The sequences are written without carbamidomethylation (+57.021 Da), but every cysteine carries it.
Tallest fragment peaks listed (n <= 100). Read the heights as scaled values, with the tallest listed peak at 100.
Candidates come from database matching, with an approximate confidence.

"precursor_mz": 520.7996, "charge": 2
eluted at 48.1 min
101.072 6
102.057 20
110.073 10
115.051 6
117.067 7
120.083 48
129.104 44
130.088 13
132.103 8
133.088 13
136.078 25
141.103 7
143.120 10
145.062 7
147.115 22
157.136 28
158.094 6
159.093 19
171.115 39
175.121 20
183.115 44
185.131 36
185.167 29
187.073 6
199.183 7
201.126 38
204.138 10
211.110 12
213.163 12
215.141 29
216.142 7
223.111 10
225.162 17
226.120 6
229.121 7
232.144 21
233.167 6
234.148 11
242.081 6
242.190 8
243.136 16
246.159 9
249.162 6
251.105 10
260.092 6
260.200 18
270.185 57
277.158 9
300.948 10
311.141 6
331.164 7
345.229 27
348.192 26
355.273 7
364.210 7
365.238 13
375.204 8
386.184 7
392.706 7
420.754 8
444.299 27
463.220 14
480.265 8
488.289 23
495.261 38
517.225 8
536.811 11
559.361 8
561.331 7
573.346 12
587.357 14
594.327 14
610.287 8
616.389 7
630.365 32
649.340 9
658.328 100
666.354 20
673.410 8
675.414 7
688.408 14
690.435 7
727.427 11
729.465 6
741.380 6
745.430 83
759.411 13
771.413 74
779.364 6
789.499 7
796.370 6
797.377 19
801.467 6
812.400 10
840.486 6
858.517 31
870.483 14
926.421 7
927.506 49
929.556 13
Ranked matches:
  LGVIYFNSK: confident
Mods: none
Elemental formula: C50H77N11O13
Calculated monoisotopic mass: 1039.5702 Da
Mass error: +13.8 ppm
Backbone bonds with an ion: 8 of 8
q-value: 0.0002
Source protein: DUF5808 domain-containing protein (RAK27_05885, A0AAW9JXG0)
Residues: 326-334
Species: Carnobacterium maltaromaticum
Order not fixed by the main ion series: none
What each peak is: imm F = 120.083; y1-H2O+ = 129.104; y1-NH3+ = 130.088; imm Y = 136.078; a2+ = 143.120; y1+ = 147.115; b2+ = 171.115; y2+ = 234.148; a3+ = 242.190; b3+ = 270.185; y3-NH3+ = 331.164; y3+ = 348.192; y4+ = 495.261; y5+ = 658.328; y6+ = 771.413; y7+ = 870.483; y8+ = 927.506

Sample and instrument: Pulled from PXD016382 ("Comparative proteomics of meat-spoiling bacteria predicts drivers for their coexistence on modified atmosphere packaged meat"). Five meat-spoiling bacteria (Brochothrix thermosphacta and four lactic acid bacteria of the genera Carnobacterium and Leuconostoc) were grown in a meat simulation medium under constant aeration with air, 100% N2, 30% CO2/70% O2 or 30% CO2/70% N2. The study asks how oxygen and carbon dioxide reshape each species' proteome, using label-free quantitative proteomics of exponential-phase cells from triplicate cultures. Conditions of this sample: material: bacterial cells; medium: meat simulation medium; time: exponential growth phase. The proteins underwent trypsin digestion. Mass spectrometer: Q Exactive HF-X. Fragmentation method: HCD.